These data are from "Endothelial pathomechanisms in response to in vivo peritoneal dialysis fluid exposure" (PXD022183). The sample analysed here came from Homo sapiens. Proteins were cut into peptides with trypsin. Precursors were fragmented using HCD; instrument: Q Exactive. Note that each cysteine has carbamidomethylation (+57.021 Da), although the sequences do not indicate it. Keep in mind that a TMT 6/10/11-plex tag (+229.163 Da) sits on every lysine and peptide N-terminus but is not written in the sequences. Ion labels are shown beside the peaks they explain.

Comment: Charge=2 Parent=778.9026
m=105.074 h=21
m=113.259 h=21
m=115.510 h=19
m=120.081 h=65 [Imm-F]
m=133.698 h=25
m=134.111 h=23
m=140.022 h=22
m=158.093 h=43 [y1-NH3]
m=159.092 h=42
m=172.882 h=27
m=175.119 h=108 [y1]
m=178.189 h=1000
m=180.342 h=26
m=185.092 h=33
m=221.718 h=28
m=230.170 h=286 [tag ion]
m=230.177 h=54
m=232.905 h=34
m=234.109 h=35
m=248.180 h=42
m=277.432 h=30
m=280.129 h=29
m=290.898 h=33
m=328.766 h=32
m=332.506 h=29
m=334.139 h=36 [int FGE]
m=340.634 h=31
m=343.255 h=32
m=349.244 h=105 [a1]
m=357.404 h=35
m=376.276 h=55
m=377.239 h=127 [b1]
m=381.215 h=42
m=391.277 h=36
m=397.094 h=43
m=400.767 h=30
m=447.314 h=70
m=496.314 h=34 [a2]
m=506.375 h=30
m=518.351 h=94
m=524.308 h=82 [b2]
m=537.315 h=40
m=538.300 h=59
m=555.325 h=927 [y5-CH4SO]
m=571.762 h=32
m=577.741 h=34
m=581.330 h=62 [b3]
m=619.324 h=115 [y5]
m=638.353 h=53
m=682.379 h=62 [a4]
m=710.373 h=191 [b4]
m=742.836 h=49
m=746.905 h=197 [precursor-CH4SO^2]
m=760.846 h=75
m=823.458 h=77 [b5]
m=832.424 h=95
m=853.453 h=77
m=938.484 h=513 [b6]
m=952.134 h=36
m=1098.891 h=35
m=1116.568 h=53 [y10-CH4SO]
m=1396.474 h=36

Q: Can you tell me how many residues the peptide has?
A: It contains 11 residues.

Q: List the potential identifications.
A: FFGEIDPSLM(+15.99)R
Confidence: near certain
Next best: n/a